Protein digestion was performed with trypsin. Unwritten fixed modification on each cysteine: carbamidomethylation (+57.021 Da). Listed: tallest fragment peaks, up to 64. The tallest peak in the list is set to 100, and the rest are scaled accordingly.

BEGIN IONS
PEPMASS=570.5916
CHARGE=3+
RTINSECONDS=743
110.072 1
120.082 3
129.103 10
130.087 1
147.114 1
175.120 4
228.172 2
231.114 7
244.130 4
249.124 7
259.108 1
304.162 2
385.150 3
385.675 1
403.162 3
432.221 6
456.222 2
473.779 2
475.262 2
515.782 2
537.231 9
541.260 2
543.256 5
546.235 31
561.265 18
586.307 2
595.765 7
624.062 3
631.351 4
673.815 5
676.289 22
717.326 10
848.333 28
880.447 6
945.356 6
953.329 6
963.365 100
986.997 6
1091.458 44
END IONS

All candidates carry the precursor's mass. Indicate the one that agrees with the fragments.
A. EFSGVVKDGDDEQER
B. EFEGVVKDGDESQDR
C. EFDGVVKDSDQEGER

A, peptide EFSGVVKDGDDEQER.

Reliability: 99%
Fragment annotation: {"120.082": "immonium F", "175.120": "y1", "228.172": "VK internal", "244.130": "KD internal", "249.124": "a2", "259.108": "b2-H2O", "304.162": "y2", "403.162": "b4-H2O", "432.221": "y3", "537.231": "y9-H2O^2", "543.256": "y4-H2O", "546.235": "y9^2", "561.265": "y4", "595.765": "y10^2", "673.815": "y12^2", "676.289": "y5", "717.326": "y13^2", "848.333": "y7", "945.356": "y8-H2O", "963.365": "y8", "1091.458": "y9"}